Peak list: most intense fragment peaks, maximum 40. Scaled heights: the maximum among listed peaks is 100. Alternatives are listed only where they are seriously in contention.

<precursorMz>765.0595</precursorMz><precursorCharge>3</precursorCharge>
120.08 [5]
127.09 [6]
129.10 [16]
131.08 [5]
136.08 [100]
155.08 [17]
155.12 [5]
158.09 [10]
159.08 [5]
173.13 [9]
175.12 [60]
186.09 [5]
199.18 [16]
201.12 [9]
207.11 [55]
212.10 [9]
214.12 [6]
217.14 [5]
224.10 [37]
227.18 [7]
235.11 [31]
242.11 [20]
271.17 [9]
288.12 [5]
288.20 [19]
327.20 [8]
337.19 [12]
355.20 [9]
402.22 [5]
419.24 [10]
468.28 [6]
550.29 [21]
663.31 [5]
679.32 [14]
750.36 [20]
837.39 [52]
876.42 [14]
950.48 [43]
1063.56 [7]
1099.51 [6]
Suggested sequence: YAGQDKVNPGSLILSAEMMLR (confidence 99%)
Modifications: none | Theoretical neutral mass: 2292.1606 Da | Intensity explained: 93% | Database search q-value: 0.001 | Measured neutral mass: 2292.157 Da | Order taken from the database: Y1-A2, G3-K6, V7-N8, P9-L12
Assignments: 127.09 internal-PG-CO; 131.08 internal-SA-CO; 136.08 immonium Y; 155.08 internal-PG; 158.09 y1-NH3; 159.08 internal-SA; 173.13 internal-SL-CO; 175.12 y1; 186.09 internal-GQ; 199.18 internal-LI-CO; 201.12 internal-SL; 207.11 a2; 212.10 internal-NP; 214.12 internal-VN; 224.10 internal-PGS-H2O; 227.18 internal-LI; 235.11 b2; 242.11 internal-PGS; 271.17 y2-NH3; 288.12 internal-SAE; 288.20 y2; 355.20 internal-PGSL; 402.22 y3-NH3; 419.24 y3; 468.28 internal-PGSLI; 550.29 y4; 663.31 b6; 679.32 y5; 750.36 y6; 837.39 y7; 876.42 b8; 950.48 y8; 1063.56 y9; 1099.51 b11-H2O

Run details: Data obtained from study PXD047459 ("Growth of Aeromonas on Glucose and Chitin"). Species listed for the study: Aeromonas bestiarum and Aeromonas rivuli. Two Aeromonas strains found in drinking water distribution systems were grown in biological triplicate shake flasks on M9 minimal medium with either glucose or amorphous chitin as the sole carbon (and, for chitin, nitrogen) source. Cell pellets and culture supernatants (secretome) were harvested at the growth plateau and analysed by label-free quantitative shotgun proteomics. The aim was to find the enzymes, transporters and pathways used to degrade and use chitin. Digestion was done with trypsin. MS/MS on Q Exactive HF, fragmentation by HCD.